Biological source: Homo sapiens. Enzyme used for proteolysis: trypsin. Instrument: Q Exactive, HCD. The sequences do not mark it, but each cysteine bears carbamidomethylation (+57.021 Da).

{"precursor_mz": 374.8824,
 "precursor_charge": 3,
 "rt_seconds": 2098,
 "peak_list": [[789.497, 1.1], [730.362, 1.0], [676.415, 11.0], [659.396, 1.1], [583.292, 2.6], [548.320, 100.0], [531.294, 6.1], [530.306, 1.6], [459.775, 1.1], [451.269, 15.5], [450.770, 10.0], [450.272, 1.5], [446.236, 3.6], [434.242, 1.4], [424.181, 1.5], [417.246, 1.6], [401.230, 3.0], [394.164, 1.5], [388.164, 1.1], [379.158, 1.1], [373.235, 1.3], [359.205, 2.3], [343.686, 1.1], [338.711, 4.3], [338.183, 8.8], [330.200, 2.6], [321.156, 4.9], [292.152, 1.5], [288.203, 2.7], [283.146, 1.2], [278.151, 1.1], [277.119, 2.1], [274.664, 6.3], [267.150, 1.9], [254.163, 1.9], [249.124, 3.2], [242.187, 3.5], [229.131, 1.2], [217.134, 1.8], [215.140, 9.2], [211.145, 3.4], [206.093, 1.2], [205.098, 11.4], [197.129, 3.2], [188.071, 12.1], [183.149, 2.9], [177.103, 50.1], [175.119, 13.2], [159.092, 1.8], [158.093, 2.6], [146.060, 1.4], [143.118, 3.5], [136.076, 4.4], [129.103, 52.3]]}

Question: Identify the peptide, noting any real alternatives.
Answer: GFELKPLYR 99%

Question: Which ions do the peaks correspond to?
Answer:
ion	m/z
y_1	175.12
y_2	338.18
y_3	451.27
y_4	548.32
y_4++	274.66
y_5	676.42
y_5++	338.71
y_6	789.50
y_7++	459.78
b_2	205.10
y_1-NH3	158.09
y_2-NH3	321.16
y_3-NH3	434.24
y_4-H2O	530.31
y_4-NH3	531.29
y_5-NH3	659.40
y_5-NH3++	330.20
y_7-H2O++	450.77
a_2	177.10
PL-CO internal	183.15
PL internal	211.15
LK internal	242.19
FE-CO internal	249.12
FE internal	277.12
immonium Y	136.08

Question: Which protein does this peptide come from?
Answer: Gap junction alpha-3 protein (GJA3, Q9Y6H8), residues 172 to 180.

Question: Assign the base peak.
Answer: That's y_4 at m/z 548.320, in other words the last 4 residues (PLYR), charge 1+.

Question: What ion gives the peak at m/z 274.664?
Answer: The peak at m/z 274.664 is the ion y_4++, which here means the last 4 residues (PLYR), charge 2+.